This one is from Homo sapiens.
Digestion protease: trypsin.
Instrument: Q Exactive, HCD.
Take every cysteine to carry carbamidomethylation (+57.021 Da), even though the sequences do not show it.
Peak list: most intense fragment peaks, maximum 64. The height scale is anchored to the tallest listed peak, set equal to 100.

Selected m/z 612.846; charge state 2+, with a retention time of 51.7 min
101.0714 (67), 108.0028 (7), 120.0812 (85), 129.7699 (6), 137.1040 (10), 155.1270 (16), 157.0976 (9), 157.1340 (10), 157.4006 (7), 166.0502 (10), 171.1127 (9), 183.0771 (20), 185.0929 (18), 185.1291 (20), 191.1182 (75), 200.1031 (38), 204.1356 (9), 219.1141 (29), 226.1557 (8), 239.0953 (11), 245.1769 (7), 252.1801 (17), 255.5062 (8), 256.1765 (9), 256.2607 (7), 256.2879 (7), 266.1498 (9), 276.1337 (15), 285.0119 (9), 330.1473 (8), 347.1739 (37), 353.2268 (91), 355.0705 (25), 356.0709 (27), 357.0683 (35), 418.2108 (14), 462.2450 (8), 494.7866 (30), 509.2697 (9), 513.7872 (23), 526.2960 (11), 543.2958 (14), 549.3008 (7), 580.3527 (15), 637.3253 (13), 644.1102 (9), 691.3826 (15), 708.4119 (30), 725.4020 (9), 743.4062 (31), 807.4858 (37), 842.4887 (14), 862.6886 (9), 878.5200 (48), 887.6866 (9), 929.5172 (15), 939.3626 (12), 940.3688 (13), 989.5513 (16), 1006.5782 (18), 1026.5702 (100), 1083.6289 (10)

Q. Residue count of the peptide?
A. A total of 11 residues.

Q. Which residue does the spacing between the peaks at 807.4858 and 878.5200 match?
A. Measured gap 71.0342 versus residue mass 71.0371: a match to alanine (A).

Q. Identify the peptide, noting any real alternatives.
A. AFQAVQNLPTK[Label:13C(6)15N(2)]
Estimated confidence: secure

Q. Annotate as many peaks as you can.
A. Imm-Q (101.0714); Imm-F (120.0812); y1 (155.1270); int. AV (171.1127); a2 (191.1182); int. QA (200.1031); b2 (219.1141); y2 (256.1765); int. FQ (276.1337); b3-NH3 (330.1473); b3 (347.1739); y3 (353.2268); b4 (418.2108); y9-H2O²⁺ (494.7866); y5 (580.3527); y6-NH3 (691.3826); y6 (708.4119); y7 (807.4858); y8 (878.5200); y9-NH3 (989.5513); y9 (1006.5782)

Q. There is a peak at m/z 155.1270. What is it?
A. The peak at m/z 155.1270 belongs to y1, i.e. the last residue (K), charge 1+.

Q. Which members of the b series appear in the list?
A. b2, b3 and b4.

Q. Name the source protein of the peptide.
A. Rho GTPase-activating protein 18 (ARHGAP18, Q8N392), residues 422 to 432.